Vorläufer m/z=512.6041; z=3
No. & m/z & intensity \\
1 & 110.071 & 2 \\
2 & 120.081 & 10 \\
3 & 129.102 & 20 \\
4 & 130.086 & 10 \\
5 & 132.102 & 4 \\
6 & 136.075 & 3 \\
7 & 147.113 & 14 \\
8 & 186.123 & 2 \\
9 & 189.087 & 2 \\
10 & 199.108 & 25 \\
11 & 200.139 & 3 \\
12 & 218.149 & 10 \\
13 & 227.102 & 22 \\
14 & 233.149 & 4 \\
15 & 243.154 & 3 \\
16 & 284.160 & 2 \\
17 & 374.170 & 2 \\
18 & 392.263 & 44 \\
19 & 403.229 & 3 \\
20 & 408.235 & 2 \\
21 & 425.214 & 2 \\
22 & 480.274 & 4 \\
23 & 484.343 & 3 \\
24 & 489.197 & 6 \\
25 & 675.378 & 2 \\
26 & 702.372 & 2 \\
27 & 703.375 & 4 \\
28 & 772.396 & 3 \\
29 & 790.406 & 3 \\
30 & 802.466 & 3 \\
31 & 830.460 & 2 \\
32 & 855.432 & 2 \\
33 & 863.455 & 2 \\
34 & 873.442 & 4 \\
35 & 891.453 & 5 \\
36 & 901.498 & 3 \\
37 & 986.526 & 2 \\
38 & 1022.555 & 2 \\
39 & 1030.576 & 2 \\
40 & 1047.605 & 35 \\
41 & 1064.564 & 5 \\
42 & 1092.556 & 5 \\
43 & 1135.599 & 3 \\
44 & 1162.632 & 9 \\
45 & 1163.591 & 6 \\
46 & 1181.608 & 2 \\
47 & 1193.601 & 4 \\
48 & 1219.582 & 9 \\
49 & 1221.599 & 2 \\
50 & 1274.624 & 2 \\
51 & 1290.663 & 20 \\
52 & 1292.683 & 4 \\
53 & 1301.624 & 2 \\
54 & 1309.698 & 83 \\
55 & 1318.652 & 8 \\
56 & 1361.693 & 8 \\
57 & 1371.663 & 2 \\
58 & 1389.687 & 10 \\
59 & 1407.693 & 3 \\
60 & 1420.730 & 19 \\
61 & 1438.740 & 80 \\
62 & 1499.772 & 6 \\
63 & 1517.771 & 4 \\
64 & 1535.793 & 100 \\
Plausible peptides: {"PEFDGKRFQNVAK": "confident, 99%"}
Mods: none | Calculated monoisotopic mass: 1534.7892 Da | Mass error: +0.8 ppm | Observed mass: 1534.790 Da | Stretches of unproven order: G5-N10
Peak assignments: 1535.793 precursor; 1309.698 y11; 1438.740 y12; 1047.605 y9; 199.108 a2; 227.102 b2; 129.102 y1-H2O; 1290.663 a11; 1420.730 y12-H2O; 147.113 y1; 218.149 y2; 120.081 F immonium; 130.086 y1-NH3; 1389.687 b12; 1219.582 b10; 1162.632 y10; 1318.652 b11; 1361.693 a12; 489.197 b4; 1292.683 y11-NH3; 200.139 y2-H2O; 186.123 int GK; 1301.624 b11-NH3; 1030.576 y9-NH3; 374.170 b3

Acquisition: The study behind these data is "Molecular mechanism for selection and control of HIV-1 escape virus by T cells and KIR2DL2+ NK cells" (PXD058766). Species in the dataset: Homo sapiens and Human immunodeficiency virus 1. Sample details: strain: CD4.221-C*12:02; material: B lymphoblastoid cells; treatment: HIV-1 NL4-3 infection; genotype: virus wild type; time: 3 days post infection; extract: HLA class I peptides (W6/32 immunoprecipitation); fraction: odd fraction pool. The workflow contained no protease digestion step. The instrument in this experiment was Q Exactive HF.